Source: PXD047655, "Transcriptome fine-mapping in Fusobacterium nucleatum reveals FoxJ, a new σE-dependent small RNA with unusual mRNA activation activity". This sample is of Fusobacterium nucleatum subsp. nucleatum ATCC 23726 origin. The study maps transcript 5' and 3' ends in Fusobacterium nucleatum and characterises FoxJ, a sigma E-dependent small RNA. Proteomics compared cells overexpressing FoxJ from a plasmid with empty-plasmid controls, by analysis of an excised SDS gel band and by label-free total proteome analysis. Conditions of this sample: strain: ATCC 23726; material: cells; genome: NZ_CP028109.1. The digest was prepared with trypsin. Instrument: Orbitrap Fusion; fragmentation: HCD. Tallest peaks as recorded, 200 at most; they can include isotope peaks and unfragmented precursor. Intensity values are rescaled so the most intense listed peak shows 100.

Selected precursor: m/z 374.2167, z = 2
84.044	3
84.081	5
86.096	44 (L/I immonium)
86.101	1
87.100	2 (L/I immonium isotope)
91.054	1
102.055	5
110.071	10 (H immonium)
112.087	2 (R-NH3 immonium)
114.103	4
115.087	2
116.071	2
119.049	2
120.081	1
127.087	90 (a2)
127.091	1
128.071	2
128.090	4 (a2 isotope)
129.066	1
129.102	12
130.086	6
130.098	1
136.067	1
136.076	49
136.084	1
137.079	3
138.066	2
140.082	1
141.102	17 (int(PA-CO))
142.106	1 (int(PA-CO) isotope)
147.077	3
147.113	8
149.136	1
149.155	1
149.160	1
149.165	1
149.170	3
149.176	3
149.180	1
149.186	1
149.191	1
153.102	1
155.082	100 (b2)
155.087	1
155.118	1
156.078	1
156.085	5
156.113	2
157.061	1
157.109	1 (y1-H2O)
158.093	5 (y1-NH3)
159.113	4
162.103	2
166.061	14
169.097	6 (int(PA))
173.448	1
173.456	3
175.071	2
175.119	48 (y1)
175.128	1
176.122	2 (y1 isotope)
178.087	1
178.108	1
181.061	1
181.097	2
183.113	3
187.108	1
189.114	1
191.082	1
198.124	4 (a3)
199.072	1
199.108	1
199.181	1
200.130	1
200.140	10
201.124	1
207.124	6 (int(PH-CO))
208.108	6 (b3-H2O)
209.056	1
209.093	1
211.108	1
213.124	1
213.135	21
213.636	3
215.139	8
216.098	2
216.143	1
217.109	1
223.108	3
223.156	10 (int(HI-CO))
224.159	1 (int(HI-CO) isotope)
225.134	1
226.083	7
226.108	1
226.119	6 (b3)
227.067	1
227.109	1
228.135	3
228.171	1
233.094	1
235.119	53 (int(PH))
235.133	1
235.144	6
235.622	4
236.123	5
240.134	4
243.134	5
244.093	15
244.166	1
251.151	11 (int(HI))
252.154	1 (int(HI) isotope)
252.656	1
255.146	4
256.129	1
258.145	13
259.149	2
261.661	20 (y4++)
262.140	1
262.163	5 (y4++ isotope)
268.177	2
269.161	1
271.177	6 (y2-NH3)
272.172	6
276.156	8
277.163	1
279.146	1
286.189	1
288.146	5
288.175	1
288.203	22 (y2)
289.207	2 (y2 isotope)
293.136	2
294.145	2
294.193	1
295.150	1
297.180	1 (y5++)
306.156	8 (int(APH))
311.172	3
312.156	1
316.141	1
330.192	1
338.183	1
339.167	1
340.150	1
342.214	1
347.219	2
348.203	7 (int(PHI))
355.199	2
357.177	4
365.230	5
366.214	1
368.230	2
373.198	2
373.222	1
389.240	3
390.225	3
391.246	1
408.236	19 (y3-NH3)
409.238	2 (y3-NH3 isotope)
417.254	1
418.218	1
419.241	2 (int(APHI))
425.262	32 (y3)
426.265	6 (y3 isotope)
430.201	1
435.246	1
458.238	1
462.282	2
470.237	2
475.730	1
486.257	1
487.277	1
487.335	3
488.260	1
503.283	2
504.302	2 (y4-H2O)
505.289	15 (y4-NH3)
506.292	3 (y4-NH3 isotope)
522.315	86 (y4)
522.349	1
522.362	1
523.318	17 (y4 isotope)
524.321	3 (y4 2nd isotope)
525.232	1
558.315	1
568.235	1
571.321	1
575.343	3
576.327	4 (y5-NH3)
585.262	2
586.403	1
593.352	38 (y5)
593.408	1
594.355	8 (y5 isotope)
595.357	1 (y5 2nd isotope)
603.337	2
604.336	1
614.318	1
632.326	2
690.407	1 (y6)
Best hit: GPAPHIR
Confidence in the match: very strong, 98%
Next best: n/a
Calculated monoisotopic mass: 746.4188 Da | Error: +0.1 ppm | Explained intensity: 64% | From protein: Ion-translocating oxidoreductase complex subunit D (rnfD, D5RF79) | Peptide ends: one end was not made by the enzyme | Order not fixed by the main ion series: none